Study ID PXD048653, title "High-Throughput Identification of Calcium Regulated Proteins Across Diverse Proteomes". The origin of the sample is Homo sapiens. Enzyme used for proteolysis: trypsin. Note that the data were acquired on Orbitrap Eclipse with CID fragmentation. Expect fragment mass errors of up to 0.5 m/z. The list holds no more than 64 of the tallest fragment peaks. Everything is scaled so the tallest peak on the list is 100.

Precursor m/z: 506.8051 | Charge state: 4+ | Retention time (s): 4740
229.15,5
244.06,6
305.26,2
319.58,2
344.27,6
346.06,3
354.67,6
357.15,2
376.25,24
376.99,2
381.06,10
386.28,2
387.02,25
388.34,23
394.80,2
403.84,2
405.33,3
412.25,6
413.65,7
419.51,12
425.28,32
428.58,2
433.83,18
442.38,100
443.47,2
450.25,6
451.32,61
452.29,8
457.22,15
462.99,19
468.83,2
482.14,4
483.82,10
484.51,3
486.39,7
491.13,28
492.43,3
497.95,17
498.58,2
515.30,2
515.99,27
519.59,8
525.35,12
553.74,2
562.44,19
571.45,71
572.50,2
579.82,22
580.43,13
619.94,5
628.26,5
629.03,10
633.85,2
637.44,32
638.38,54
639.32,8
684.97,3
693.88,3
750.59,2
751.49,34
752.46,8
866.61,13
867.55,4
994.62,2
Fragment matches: 376.25: b(4)(2+) | 387.02: y(4)(3+) | 433.83: b(5)(2+) | 442.38: y(2)(2+) | 451.32: y(1) | 452.29: y(1) isotope | 462.99: y(6)(3+) | 497.95: b(6)(2+) | 515.99: y(3)(2+) | 562.44: b(7)-H2O(2+) | 571.45: b(7)(2+) | 579.82: y(4)(2+) | 637.44: y(5)(2+) | 638.38: b(3) | 639.32: b(3) isotope | 693.88: y(6)(2+) | 751.49: b(4) | 752.46: b(4) isotope | 866.61: y(2)-NH3 or b(5) | 994.62: b(6)
Possible peptides:
* [TMTpro]-SVFLDQM[Oxidation]K[TMTpro]K[TMTpro] [99%]
Chemical formula: C73[13C]21H157N15[15N]6O24S
Monoisotopic mass: 2023.1958 Da
Precursor error: -2.2 ppm
Protein match: eIF5-mimic protein 1 (BZW2, Q9Y6E2)
Protein positions: 392-400
Taxon: Homo sapiens
Precursor neutral mass: 2023.191 Da